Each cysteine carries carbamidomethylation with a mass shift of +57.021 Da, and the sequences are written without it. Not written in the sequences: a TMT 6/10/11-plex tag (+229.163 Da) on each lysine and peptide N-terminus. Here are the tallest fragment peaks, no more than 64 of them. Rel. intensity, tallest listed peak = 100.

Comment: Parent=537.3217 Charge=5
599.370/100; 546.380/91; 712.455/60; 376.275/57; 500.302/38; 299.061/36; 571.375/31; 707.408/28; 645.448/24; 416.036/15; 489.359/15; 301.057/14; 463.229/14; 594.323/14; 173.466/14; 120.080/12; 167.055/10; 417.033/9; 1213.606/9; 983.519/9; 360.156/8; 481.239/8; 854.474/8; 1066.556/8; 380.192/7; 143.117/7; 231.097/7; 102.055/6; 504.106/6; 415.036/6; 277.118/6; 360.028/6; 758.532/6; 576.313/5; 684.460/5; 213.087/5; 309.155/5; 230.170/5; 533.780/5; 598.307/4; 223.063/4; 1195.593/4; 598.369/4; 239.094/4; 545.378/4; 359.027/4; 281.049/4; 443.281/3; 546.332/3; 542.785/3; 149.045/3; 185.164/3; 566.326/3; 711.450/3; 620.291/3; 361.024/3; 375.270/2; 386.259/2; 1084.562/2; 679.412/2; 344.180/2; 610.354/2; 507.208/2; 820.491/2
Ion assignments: y1 = 376.275; y2 = 489.359; y3 = 546.380; y4 = 645.448; y5 = 758.532; b2 = 386.259; b3 = 443.281; b4 = 500.302; b5 = 599.370; b6 = 712.455; a5 = 571.375; a6 = 684.460; int ET-H2O = 213.087; int ET = 231.097; int FE = 277.118; int PPN = 309.155; int TEL = 344.180; int PPNA = 380.192; int PPNAT = 481.239; int FETE = 507.208; int PPNATL = 594.323; int PNATLI = 610.354; Imm-E = 102.055; Imm-F = 120.080; cleaved tag = 230.170
Candidate sequences:
* GVGGVIPPNATLIFETELVGIK: good
Formula: C119[13C]8H210N26[15N]2O34
Theoretical neutral mass: 2681.5773 Da
Precursor error: -1.9 ppm
Cleavages seen: 10 of 21
Observed mass: 2681.572 Da

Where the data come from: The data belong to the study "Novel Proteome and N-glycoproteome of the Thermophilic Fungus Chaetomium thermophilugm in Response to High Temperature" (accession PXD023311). The sample originates from Thermochaetoides thermophila. Sample details: strain: CGMCC 3.17990; material: mycelium; medium: CCM medium; time: 3 days growth; temperature: 30, 50 and 55 °C mixed in one TMT set; fraction: 15. Digested with trypsin. Measured on Q Exactive Plus (HCD).